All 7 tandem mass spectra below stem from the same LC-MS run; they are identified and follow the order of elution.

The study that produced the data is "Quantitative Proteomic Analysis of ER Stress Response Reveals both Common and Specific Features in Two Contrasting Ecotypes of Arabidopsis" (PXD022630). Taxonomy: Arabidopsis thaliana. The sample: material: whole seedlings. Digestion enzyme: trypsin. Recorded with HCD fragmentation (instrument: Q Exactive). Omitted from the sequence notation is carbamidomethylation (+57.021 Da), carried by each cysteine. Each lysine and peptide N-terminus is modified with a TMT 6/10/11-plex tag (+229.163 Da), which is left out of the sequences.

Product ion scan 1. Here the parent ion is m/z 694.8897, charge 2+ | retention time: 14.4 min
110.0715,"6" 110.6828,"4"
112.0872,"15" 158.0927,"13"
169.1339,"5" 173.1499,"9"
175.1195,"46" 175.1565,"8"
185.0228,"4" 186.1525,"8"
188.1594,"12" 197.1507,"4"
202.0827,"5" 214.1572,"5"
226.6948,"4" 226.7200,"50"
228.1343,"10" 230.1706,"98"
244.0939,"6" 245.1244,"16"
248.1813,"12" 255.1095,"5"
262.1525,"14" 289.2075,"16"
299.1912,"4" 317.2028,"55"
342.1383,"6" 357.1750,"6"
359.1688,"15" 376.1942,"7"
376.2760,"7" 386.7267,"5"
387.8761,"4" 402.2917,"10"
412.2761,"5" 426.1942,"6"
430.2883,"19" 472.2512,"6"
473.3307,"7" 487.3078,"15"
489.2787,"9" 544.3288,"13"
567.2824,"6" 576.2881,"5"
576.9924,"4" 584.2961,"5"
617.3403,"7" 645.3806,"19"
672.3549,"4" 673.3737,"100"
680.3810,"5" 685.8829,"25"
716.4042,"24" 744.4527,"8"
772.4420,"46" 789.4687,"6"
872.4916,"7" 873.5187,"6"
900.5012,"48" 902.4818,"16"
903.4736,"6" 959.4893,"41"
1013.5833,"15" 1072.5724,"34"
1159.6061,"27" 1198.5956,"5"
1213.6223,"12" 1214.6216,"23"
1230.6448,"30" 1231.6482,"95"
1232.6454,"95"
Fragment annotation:
- 112.0872: immonium R-NH3
- 158.0927: y1-NH3+
- 175.1195: y1+
- 202.0827: internal NS
- 228.1343: internal VQ
- 230.1706: cleaved tag
- 244.0939: internal GGE
- 245.1244: y2-NH3+
- 262.1525: y2+
- 289.2075: a1+
- 317.2028: b1+
- 357.1750: internal EVQ
- 359.1688: y3-NH3+
- 376.1942: y3+
- 402.2917: a2+
- 412.2761: b2-H2O+
- 430.2883: b2+
- 472.2512: y4-NH3+
- 487.3078: b3+
- 489.2787: y4+
- 544.3288: b4+
- 617.3403: y5+
- 645.3806: a5+
- 673.3737: b5+
- 685.8829: precursor-H2O++
- 716.4042: y6+
- 744.4527: a6+
- 772.4420: b6+
- 900.5012: b7+
- 902.4818: y8+
- 903.4736: y8+ 13C
- 959.4893: y9+
- 1013.5833: b8+
- 1072.5724: y10+
Proposed sequence: SLGGEVQLNSR
Confidence: 0.90
Precursor error: +1.9 ppm

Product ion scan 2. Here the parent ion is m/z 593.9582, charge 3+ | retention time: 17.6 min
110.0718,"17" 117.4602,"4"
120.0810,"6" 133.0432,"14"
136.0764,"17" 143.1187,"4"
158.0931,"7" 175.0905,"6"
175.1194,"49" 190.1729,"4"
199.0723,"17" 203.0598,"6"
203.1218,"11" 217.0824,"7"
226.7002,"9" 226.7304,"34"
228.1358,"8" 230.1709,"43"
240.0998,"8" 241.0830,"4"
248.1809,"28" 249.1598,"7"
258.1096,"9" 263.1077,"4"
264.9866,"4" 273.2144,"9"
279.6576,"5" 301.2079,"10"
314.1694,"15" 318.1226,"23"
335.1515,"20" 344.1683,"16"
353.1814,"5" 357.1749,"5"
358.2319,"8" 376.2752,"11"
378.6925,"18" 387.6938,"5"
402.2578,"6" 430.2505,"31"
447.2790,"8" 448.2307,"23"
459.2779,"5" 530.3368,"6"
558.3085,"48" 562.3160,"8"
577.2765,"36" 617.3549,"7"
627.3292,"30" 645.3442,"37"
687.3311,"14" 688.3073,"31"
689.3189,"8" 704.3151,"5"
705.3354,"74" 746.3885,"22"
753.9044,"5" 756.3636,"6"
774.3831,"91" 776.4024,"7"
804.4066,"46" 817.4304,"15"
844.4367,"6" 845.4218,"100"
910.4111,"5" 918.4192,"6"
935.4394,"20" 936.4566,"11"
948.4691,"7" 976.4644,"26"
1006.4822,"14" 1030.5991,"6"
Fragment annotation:
- 133.0432: immonium C(cam)
- 158.0931: y1-NH3+
- 175.1194: y1+
- 199.0723: internal SE-H2O
- 217.0824: internal SE
- 228.1358: internal VQ
- 230.1709: cleaved tag
- 240.0998: internal EQ-H2O
- 258.1096: internal EQ
- 273.2144: a1+
- 301.2079: b1+
- 318.1226: y2-NH3+
- 335.1515: y2+
- 344.1683: y5-H2O++
- 357.1749: internal VQE
- 402.2578: a2+
- 430.2505: b2+
- 448.2307: y3+
- 558.3085: b3+
- 577.2765: y4+
- 617.3549: a4+
- 627.3292: b4-H2O+
- 645.3442: b4+
- 687.3311: y5-H2O+
- 688.3073: y5-NH3+
- 689.3189: y5-NH3+ 13C
- 705.3354: y5+
- 746.3885: a5+
- 774.3831: b5+
- 804.4066: y6+
- 817.4304: a6+
- 845.4218: b6+
- 918.4192: y7-NH3+
- 935.4394: y7+
- 936.4566: y7+ 13C
- 948.4691: a7+
- 976.4644: b7+
- 1006.4822: y8+
Proposed sequence: AEQSEAMVQEICR
Confidence: 0.90
Precursor error: +1.9 ppm

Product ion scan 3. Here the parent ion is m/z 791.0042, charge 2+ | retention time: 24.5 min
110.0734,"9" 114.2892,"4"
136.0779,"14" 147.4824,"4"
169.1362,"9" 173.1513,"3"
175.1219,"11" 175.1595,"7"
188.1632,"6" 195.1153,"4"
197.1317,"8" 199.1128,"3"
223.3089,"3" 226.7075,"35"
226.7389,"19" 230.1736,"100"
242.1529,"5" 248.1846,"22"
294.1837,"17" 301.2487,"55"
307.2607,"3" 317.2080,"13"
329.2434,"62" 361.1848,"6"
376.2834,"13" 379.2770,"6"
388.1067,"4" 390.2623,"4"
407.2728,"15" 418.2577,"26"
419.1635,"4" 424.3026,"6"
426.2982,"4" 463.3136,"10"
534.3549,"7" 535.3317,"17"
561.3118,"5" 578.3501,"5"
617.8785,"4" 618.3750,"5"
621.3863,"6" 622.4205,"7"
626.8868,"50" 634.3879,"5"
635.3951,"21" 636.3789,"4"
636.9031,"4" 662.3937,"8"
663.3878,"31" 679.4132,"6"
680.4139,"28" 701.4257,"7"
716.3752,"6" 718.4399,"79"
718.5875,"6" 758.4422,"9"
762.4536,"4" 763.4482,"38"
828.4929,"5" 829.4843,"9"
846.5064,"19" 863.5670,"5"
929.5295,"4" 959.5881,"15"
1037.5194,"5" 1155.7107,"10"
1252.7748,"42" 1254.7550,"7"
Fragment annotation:
- 169.1362: internal PV-CO
- 195.1153: internal PP
- 197.1317: internal PV
- 230.1736: cleaved tag
- 242.1529: internal IQ
- 294.1837: internal PPV
- 301.2487: a1+
- 329.2434: b1+
- 376.2834: y1+
- 407.2728: internal PPVI
- 426.2982: b2+
- 463.3136: y2+
- 534.3549: y3+
- 535.3317: internal PPVIQ
- 617.8785: y10-H2O++
- 618.3750: y10-NH3++
- 621.3863: y4+
- 622.4205: b4+
- 626.8868: y10++
- 718.4399: y5+
- 828.4929: y6-H2O+
- 846.5064: y6+
- 863.5670: b6+
- 959.5881: y7+
- 1155.7107: y9+
- 1252.7748: y10+
Proposed sequence: VPPVIQPSASK
Confidence: 0.99
Precursor error: +14.9 ppm

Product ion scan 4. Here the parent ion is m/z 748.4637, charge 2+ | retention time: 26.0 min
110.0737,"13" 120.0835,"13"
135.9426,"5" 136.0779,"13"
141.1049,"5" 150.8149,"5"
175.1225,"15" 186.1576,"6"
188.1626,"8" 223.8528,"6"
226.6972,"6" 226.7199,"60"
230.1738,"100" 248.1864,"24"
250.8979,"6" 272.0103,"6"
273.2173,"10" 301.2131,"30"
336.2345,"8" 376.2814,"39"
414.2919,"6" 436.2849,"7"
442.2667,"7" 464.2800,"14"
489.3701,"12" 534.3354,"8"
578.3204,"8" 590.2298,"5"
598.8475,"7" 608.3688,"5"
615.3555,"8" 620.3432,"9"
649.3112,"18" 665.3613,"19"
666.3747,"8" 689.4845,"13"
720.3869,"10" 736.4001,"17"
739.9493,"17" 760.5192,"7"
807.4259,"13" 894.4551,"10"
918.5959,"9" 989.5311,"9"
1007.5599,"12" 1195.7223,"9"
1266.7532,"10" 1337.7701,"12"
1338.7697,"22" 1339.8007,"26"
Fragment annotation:
- 136.0779: immonium Y
- 230.1738: cleaved tag
- 273.2173: a1+
- 301.2131: b1+
- 376.2814: y1+
- 436.2849: a2+
- 464.2800: b2+
- 489.3701: y2+
- 578.3204: b3+
- 665.3613: b4+
- 666.3747: b4+ 13C
- 689.4845: y4+
- 736.4001: b5+
- 739.9493: precursor-NH3++
- 760.5192: y5+
- 807.4259: b6+
- 894.4551: b7+
- 918.5959: y7+
- 989.5311: b8-H2O+
- 1007.5599: b8+
- 1195.7223: y9+
Proposed sequence: AYNSAASLLK
Confidence: 0.99
Precursor error: +21.2 ppm

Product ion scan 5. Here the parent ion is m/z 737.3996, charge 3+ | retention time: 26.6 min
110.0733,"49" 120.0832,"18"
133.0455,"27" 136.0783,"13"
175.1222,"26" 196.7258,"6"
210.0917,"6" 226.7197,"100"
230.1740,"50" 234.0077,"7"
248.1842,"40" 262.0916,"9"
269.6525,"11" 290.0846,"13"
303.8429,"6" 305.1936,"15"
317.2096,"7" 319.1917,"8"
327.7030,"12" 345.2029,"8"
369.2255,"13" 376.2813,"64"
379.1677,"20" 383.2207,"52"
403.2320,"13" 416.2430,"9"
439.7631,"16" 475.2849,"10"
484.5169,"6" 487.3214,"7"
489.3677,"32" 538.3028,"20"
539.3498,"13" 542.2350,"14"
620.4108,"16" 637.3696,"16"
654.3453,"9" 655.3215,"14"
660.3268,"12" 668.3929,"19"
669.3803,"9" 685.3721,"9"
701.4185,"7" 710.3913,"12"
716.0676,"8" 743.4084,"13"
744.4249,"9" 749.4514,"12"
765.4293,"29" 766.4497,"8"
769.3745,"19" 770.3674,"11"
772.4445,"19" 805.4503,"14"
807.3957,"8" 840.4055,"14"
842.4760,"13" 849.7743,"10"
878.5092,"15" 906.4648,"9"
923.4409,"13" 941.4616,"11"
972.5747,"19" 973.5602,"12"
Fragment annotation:
- 110.0733: immonium H
- 133.0455: immonium C(cam)
- 175.1222: y1+
- 230.1740: cleaved tag
- 269.6525: b3++
- 319.1917: b4++
- 383.2207: b5++
- 403.2320: y3+
- 439.7631: b6++
- 475.2849: b7++
- 538.3028: b3+
- 637.3696: b4+
- 654.3453: b10-H2O++
- 701.4185: y6+
- 765.4293: b5+
- 772.4445: y7+
- 878.5092: b6+
- 972.5747: y9+
Proposed sequence: HGNVQLACESLAQVALDR
Confidence: 0.99
Precursor error: +13.3 ppm
Probably co-isolated: DAPM(+15.99)FVVGVNEHEYK, 3+, precursor 737.06. Ions: y1+ 376.2813, b2+ 416.2430, y2+ 539.3498, b4+ 660.3268, y3+ 668.3929, y4+ 805.4503, b5+ 807.3957, b6+ 906.4648

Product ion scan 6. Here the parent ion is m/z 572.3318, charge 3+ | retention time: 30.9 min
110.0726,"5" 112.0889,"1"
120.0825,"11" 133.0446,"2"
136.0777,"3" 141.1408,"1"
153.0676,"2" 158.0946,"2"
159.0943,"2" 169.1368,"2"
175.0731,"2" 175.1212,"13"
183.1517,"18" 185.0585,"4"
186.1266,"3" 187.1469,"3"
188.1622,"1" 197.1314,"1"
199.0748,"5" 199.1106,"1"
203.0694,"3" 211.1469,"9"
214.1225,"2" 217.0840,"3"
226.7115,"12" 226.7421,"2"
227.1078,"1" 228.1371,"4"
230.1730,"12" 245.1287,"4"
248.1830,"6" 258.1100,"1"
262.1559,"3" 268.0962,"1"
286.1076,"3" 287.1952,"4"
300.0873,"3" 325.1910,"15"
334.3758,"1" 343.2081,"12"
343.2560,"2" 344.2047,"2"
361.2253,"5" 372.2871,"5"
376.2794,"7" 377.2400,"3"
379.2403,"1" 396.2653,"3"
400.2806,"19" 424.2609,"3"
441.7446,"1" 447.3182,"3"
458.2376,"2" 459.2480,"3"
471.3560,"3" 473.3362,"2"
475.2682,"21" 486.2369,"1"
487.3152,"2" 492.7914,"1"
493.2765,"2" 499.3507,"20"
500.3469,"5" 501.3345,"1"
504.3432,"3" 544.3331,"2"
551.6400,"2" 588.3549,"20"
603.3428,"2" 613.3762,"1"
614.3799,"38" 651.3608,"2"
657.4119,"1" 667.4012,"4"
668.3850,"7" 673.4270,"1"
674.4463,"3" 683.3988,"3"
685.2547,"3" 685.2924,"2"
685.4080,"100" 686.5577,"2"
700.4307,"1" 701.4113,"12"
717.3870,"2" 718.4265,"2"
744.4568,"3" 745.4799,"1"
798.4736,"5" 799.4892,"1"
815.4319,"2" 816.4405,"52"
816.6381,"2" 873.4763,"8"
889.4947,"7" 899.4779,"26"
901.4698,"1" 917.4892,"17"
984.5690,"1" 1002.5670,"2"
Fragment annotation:
- 112.0889: immonium R-NH3
- 158.0946: y1-NH3+
- 175.0731: internal DS-CO
- 175.1212: y1+
- 183.1517: internal LP-CO
- 185.0585: internal DS-H2O
- 186.1266: internal NV-CO
- 199.0748: internal DT-H2O
- 203.0694: internal DS
- 211.1469: internal LP
- 214.1225: internal NV
- 217.0840: internal DT
- 228.1371: internal LN
- 230.1730: cleaved tag
- 245.1287: y2-NH3+
- 262.1559: y2+
- 287.1952: b1+
- 325.1910: internal PLN
- 343.2081: y6++
- 361.2253: y3+
- 372.2871: a2+
- 400.2806: b2+
- 424.2609: internal PLNV
- 458.2376: y4-NH3+
- 471.3560: a3+
- 475.2682: y4+
- 499.3507: b3+
- 500.3469: b3+ 13C
- 588.3549: y5+
- 614.3799: b4+
- 667.4012: y6-H2O+
- 668.3850: y6-NH3+
- 683.3988: b5-H2O+
- 685.4080: y6+
- 701.4113: b5+
- 816.4405: b6+
- 889.4947: a7+
- 899.4779: b7-H2O+
- 917.4892: b7+
Proposed sequence: GLVDSDTLPLNVSR
Confidence: 0.99
Precursor error: +15.8 ppm

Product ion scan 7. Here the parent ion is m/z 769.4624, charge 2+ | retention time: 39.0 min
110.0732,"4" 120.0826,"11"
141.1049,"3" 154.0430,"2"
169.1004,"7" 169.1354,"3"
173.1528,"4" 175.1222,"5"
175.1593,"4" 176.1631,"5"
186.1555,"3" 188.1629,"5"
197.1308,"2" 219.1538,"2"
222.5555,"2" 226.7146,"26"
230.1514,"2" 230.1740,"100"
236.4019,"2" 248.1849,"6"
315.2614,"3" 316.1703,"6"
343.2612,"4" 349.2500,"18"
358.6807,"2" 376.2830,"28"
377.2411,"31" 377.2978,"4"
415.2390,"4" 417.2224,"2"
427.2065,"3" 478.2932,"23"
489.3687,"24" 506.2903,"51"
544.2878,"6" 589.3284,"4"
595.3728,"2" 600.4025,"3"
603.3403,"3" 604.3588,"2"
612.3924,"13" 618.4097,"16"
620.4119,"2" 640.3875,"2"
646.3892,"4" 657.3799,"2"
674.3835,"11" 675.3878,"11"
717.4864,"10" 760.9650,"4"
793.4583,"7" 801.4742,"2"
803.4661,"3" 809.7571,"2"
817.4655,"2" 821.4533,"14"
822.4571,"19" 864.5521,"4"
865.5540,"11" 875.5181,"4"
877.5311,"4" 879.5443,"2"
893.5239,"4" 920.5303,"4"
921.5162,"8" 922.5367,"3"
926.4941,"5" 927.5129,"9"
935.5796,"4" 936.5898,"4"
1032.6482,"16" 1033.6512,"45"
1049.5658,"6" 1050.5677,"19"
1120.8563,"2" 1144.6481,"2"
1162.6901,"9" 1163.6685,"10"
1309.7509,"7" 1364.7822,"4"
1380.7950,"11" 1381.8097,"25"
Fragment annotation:
- 120.0826: immonium F
- 230.1740: cleaved tag
- 316.1703: internal PAF
- 349.2500: a1+
- 376.2830: y1+
- 377.2411: b1+
- 415.2390: internal PAFV
- 478.2932: a2+
- 489.3687: y2+
- 506.2903: b2+
- 544.2878: internal PAFVE
- 600.4025: y3-H2O+
- 603.3403: b3+
- 618.4097: y3+
- 646.3892: a4+
- 657.3799: internal PAFVEL
- 674.3835: b4+
- 717.4864: y4+
- 760.9650: precursor-NH3++
- 793.4583: a5+
- 821.4533: b5+
- 864.5521: y5+
- 920.5303: b6+
- 935.5796: y6+
- 936.5898: y6+ 13C
- 1032.6482: y7+
- 1049.5658: b7+
- 1144.6481: b8-H2O+
Proposed sequence: FEPAFVELK
Confidence: 0.99
Precursor error: +9.4 ppm